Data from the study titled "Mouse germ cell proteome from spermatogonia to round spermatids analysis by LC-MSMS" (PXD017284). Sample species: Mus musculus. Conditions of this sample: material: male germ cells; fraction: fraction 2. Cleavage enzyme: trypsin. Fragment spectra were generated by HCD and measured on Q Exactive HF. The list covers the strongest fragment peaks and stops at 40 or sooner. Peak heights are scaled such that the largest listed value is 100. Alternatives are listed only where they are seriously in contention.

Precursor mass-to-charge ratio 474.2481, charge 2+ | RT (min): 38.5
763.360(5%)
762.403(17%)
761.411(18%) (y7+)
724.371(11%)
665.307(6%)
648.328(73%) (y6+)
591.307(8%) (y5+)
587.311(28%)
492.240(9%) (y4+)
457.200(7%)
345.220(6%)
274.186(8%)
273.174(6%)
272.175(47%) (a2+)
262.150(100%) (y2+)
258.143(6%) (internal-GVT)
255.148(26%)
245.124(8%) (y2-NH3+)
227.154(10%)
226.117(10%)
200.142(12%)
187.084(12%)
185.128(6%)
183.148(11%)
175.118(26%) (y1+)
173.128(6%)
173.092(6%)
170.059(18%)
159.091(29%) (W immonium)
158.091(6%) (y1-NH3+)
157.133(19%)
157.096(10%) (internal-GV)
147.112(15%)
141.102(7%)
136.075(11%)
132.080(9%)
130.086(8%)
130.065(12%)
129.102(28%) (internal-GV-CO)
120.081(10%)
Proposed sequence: WIGVTESR
Reliability: 98%
Mods: none
Chemical formula: C42H66N12O13
Calculated mass: 946.4872 Da
Intensity explained: 55%
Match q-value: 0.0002
Protein match: Reproductive homeobox 8 (Rhox8, Q6VSS7)
Neutral mass: 946.482 Da
Residues whose order the peaks leave open: T5-E6